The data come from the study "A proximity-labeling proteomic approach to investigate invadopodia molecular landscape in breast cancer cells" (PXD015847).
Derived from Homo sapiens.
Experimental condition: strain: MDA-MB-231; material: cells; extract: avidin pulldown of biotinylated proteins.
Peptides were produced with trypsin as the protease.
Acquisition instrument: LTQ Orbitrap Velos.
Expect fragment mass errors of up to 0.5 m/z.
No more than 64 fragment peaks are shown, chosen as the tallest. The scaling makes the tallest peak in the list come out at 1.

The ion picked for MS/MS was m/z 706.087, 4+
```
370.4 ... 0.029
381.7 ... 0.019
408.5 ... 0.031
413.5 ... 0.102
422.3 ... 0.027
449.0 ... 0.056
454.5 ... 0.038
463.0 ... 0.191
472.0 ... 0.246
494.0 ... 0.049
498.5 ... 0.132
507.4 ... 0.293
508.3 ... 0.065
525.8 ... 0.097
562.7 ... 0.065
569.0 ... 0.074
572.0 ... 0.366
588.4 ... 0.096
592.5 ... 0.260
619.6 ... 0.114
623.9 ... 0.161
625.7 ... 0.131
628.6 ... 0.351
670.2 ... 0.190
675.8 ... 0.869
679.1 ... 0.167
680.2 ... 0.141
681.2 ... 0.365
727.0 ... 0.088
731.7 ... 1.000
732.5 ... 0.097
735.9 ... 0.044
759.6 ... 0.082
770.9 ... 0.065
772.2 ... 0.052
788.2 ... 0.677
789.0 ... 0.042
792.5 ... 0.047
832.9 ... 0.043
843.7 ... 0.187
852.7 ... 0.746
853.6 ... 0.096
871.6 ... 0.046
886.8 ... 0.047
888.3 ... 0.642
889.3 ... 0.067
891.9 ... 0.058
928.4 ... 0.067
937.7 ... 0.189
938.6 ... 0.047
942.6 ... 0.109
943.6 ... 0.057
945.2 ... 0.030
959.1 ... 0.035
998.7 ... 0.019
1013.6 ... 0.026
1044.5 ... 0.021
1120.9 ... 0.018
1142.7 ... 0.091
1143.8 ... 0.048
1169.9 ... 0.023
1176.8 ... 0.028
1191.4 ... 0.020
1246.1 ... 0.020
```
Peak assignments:
422.3	b7²⁺
942.6	b8
472.0	b8²⁺
1013.6	b9
507.4	b9²⁺
1142.7	b10
572.0	b10²⁺
628.6	b11²⁺
679.1	b12²⁺
735.9	b13²⁺
727.0	b13-H2O²⁺
943.6	b8 iso1
1143.8	b10 iso1
Best match: AYHEQLTVAEITNAC(cam)FEPANQM(cam)VK
Match probability: 20%
Other candidates: AYHEQLTVAEITNAC(cam)FE(cam)PANQMVK [15%]
These differ only in where the modification sits.
Observed mass: 2820.319 Da